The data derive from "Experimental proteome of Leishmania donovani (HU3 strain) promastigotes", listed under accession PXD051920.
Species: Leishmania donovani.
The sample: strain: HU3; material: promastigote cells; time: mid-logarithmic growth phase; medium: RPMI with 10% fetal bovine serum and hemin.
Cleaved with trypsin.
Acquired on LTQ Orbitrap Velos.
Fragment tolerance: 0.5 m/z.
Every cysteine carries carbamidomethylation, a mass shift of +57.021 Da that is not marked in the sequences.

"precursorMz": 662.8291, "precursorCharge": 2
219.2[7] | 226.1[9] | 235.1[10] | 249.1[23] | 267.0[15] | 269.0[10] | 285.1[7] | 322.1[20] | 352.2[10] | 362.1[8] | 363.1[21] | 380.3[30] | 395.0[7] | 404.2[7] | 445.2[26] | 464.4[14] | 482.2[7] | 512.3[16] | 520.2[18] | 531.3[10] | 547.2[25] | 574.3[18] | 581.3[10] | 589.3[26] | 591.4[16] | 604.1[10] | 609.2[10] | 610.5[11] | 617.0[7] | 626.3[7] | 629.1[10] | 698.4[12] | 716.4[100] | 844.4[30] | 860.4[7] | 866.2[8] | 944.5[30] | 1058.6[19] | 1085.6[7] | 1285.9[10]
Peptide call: EHITQPVCNAR (very strong, 99%)
Mods: only the fixed ones
Formula: C54H89N19O18S
Calculated mass: 1323.6354 Da
Peak annotations:
249.1 → b2-H2O
267.0 → b2
352.2 → a3
362.1 → b3-H2O
380.3 → b3
464.4 → y8-H2O++
520.2 → y4
581.3 → a5
589.3 → y10-H2O++
591.4 → b5-H2O
609.2 → b5
698.4 → y6-H2O
716.4 → y6
844.4 → y7
1058.6 → y9